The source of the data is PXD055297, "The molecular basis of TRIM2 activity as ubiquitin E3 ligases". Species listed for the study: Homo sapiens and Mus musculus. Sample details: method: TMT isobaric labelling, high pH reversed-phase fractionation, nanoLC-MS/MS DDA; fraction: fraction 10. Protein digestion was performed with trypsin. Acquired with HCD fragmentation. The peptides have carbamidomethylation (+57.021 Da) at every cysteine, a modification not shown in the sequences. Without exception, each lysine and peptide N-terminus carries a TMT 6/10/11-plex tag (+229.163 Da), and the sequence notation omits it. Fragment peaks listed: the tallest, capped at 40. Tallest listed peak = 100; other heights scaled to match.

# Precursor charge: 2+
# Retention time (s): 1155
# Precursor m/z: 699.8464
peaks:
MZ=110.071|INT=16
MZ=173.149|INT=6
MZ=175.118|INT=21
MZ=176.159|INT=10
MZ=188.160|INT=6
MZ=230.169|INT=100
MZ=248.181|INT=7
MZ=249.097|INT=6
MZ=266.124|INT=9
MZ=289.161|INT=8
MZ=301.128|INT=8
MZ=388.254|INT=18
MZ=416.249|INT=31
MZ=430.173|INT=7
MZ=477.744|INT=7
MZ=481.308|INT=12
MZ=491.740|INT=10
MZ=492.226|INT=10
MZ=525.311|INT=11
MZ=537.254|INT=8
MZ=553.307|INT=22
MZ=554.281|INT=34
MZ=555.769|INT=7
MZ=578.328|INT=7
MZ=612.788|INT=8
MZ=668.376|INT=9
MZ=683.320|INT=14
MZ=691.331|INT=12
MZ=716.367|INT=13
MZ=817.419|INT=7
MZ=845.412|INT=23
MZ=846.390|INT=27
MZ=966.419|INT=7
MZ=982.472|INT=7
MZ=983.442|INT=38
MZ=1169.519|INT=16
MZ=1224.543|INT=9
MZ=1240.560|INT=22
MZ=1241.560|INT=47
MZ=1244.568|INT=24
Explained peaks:
ion	m/z
intact tag	230.169
y7+	983.442
y4+	554.281
b1+	416.249
y6+	846.390
b4+	845.412
b2+	553.307
y1+	175.118
a1+	388.254
immonium H	110.071
y5+	683.320
b3+	716.367
p-NH3++	691.331
a2+	525.311
b5++	491.740
y7++	492.226
int HQ	266.124
y4-NH3+	537.254
int HY	301.128
b7++	612.788
y2+	289.161
b6++	555.769
y7-NH3+	966.419
int HYE	430.173
b5+	982.472
a4+	817.419
Ranking:
1) WHYEHQNR (99%)
Elemental formula: C60[13C]4H88N19[15N]O16
Precursor error: -0.7 ppm
Matched intensity: 72%
Bonds covered: 7 of 7
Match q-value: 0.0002
Order not fixed by the main ion series: none